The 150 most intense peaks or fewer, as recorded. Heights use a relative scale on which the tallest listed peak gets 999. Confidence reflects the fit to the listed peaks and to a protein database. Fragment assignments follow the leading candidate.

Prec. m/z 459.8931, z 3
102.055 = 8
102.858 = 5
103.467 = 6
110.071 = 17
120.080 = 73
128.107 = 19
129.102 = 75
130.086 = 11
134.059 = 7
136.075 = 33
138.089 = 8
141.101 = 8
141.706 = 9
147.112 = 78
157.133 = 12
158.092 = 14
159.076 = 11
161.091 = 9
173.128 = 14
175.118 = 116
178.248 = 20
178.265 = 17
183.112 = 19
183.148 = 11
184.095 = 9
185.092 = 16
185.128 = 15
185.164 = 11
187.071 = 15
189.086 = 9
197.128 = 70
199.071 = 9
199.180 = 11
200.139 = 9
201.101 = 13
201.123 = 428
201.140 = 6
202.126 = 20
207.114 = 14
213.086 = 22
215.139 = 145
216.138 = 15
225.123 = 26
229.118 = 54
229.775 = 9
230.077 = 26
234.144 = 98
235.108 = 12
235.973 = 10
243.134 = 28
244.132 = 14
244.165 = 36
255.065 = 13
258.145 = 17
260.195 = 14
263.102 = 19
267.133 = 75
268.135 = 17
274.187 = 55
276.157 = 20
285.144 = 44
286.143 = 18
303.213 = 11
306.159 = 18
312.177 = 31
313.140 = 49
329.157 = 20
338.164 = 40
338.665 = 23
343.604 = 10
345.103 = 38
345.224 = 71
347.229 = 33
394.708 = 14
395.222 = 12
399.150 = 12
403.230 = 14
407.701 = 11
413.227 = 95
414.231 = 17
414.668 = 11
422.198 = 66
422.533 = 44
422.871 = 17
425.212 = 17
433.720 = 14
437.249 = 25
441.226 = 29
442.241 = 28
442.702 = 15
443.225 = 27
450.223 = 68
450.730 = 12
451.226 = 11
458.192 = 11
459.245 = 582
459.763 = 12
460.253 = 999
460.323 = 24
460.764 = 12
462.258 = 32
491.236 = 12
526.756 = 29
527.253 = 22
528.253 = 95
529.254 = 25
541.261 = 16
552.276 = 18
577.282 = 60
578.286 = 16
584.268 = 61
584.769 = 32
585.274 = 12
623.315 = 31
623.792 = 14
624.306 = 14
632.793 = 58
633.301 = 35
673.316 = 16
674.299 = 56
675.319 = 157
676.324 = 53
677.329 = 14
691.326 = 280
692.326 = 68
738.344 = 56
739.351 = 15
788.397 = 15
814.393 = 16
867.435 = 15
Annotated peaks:
175.118 y1 +R
274.187 y2 +V
437.249 y3 +Y
552.276 y4 +D
623.315 y5 +A
738.344 y6 +D
433.720 y7++ +K
491.236 y8++ +D
526.756 y9++ +A
584.268 y10++ +D
632.793 y11++ +P
422.198 y11+++
158.092 y1-NH3
425.212 y7-NH3++
623.792 y11-H2O++
183.148 a2
136.075 imm. Y
422.533 y11+++ 13C
422.871 y11+++ 13C2
527.253 y9++ 13C
584.769 y10++ 13C
585.274 y10++ 13C2
633.301 y11++ 13C
739.351 y6 13C
Ranked matches:
1) LPDADKDADYVR (0.90)
Error: +0.2 ppm
Matched intensity: 14%
Bond coverage: 11 of 11
Precursor neutral mass: 1376.657 Da
Residues the ladder does not order: none

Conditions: Recorded for this sample: organism: Saccharomyces cerevisiae. Proteolysis: trypsin. Fragmented by HCD.